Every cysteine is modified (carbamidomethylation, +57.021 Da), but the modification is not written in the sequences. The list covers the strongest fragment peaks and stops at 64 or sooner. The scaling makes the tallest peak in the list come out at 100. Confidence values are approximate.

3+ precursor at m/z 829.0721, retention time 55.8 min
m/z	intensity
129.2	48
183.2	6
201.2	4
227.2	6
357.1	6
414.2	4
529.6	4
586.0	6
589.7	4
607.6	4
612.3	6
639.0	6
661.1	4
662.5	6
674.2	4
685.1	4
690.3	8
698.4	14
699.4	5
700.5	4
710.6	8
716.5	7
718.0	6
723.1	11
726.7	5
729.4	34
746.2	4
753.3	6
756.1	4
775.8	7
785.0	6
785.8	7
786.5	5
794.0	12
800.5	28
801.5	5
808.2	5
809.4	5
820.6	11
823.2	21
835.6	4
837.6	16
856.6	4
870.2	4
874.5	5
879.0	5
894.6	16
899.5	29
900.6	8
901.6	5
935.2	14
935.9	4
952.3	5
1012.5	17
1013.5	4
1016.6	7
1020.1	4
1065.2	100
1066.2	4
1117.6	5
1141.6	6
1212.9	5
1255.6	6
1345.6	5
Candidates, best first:
  EVKPEDN(deam)GFAAADKLVAPCPAER (likely)
Labelled peaks: 1065.2 is y20++ | 729.4 is y6 | 899.5 is y8 | 800.5 is y7 | 823.2 is prec-H2O+++ | 1012.5 is y9 | 894.6 is y17++ | 698.4 is b6 | 794.0 is b15++ | 900.6 is y8 13C | 1016.6 is y19++ | 1141.6 is b11-H2O | 1255.6 is y11 | 801.5 is y7 13C | 879.0 is b17++ | 1345.6 is b13 | 201.2 is a2 | 1013.5 is y9 13C

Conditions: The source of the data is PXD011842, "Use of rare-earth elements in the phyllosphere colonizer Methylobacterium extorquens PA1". Sample from Methylorubrum extorquens PA1. Sample conditions: strain: PA1; material: bacterial cells. Protease for the digest: trypsin. Instrument and fragmentation method: Orbitrap Fusion, HCD. Fragment m/z values are accurate only to about 0.5.